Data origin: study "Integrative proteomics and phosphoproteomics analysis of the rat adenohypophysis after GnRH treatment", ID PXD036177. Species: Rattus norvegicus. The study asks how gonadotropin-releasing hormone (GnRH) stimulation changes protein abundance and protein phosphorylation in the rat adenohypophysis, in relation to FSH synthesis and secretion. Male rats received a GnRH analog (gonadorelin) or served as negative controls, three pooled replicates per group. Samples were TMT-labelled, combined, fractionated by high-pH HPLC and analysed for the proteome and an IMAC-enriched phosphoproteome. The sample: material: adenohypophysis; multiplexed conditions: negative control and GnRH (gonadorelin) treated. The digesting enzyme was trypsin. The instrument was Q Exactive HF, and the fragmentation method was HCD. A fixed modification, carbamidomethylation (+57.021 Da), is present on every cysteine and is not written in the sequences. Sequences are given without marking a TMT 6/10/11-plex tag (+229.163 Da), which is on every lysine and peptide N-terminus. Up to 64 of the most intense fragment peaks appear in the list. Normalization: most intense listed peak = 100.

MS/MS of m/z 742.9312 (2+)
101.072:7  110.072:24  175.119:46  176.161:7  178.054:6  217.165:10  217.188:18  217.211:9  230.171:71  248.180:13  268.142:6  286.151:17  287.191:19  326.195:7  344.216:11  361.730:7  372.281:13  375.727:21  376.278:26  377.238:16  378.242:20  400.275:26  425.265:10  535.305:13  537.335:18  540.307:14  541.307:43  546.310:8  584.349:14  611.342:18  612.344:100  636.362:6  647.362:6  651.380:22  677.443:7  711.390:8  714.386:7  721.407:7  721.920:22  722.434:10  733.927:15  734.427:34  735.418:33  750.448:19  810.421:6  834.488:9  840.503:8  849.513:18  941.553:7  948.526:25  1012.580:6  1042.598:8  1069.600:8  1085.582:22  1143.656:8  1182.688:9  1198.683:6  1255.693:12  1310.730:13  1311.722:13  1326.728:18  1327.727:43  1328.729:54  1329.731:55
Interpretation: GLHNVVYGIQR
Est. probability: 0.99
Modifications: only the fixed ones
Mass error: +1.1 ppm
Matched intensity: 46%
Bond coverage: 10 of 10
Observed mass: 1483.848 Da
Fragment ions:
| m/z | ion |
|---|---|
| 101.07 | Imm-Q |
| 110.07 | Imm-H |
| 175.12 | y1 |
| 230.17 | whole tag |
| 286.15 | y2-NH3 |
| 287.19 | b1 |
| 372.28 | a2 |
| 375.73 | b5++ |
| 400.28 | b2 |
| 425.27 | b6++ |
| 535.31 | b8++ |
| 537.34 | b3 |
| 647.36 | b10-NH3++ |
| 651.38 | b4 |
| 733.93 | precursor-H2O++ |
| 734.43 | precursor-NH3++ |
| 735.42 | y6 |
| 750.45 | b5 |
| 834.49 | y7 |
| 849.51 | b6 |
| 948.53 | y8 |
| 1012.58 | b7 |
| 1069.60 | b8 |
| 1085.58 | y9 |
| 1182.69 | b9 |
| 1198.68 | y10 |
| 1310.73 | b10 |
| 1311.72 | b10 isotope |